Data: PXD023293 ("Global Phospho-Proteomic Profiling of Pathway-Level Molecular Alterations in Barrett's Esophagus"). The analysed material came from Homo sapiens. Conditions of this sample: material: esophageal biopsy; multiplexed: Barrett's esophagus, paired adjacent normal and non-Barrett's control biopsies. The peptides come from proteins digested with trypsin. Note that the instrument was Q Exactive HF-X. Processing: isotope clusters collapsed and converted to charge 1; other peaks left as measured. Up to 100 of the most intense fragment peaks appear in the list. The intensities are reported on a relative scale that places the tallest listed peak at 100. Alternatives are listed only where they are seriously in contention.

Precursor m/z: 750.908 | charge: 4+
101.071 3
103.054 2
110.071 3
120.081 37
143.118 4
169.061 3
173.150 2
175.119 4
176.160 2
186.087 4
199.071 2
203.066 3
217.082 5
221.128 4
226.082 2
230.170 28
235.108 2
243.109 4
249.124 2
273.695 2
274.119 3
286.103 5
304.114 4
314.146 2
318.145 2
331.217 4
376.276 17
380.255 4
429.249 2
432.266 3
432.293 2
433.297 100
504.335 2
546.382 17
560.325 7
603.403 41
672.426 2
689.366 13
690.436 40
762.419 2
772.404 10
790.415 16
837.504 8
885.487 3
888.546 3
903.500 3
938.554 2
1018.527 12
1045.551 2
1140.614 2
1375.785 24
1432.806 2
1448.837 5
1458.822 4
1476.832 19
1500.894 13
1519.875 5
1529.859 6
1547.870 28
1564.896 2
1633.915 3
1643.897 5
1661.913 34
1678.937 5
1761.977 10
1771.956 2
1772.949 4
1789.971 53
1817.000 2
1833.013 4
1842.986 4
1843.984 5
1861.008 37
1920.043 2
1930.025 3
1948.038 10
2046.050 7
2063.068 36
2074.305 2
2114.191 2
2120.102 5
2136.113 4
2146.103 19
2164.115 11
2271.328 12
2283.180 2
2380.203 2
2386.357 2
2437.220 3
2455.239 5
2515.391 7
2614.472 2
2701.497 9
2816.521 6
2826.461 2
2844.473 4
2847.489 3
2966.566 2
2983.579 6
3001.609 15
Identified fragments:
- 376.28: y1 +K(+229.16)
- 433.30: y2 +G
- 546.38: y3 +I
- 273.70: y3^2
- 603.40: y4 +G
- 690.44: y5 +S
- 837.50: y6 +F
- 938.55: y7 +T
- 1140.61: y9 +SD
- 331.22: b1 +(+229.16)-T
- 432.27: b2 +T
- 560.33: b3 +Q
- 689.37: b4 +E
- 790.42: b5 +T
- 903.50: b6 +I
- 1018.53: b7 +D
- 1375.79: b8 +K(+229.16)
- 1476.83: b9 +T
- 1547.87: b10 +A
- 1661.91: b11 +N
- 1789.97: b12 +Q
- 1861.01: b13 +A
- 1948.04: b14 +S
- 2063.07: b15 +D
- 2164.12: b16 +T
- 2455.24: b19 +FSG
- 672.43: y5-18
- 772.40: b5-18
- 885.49: b6-18
- 1458.82: b9-18
- 1529.86: b10-18
- 1643.90: b11-18
- 1771.96: b12-18
- 1772.95: b12-17
- 1842.99: b13-18
- 1843.98: b13-17
- 1930.03: b14-18
- 2046.05: b15-17
- 2146.10: b16-18
- 2380.20: b18-18
- 2437.22: b19-18
- 762.42: a5
- 1448.84: a9
- 1519.88: a10
- 1633.92: a11
- 1761.98: a12
- 1833.01: a13
- 1920.04: a14
- 2136.11: a16
- 186.09: internal AN
- 199.07: internal DT-18
- 203.07: internal SD
- 217.08: internal DT
- 221.13: internal TF-28
- 235.11: internal FS
- 243.11: internal NQ
- 249.12: internal TF
- 286.10: internal SDT-18
- 304.11: internal SDT
- 314.15: internal ANQ
- 101.07: immonium Q
- 120.08: immonium F
- 230.17: tag ion
Peptide: (+229.16)-TTQETIDK(+229.16)TANQASDTFSGIGK(+229.16)
Posterior probability: 0.99
Share of listed intensity explained: 84%
Bonds covered: 21 of 21
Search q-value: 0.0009
Protein: Adipogenesis regulatory factor (ADIRF, Q15847)
Species: Homo sapiens
Observed mass: 2999.603 Da
Order not shown by the fragments: none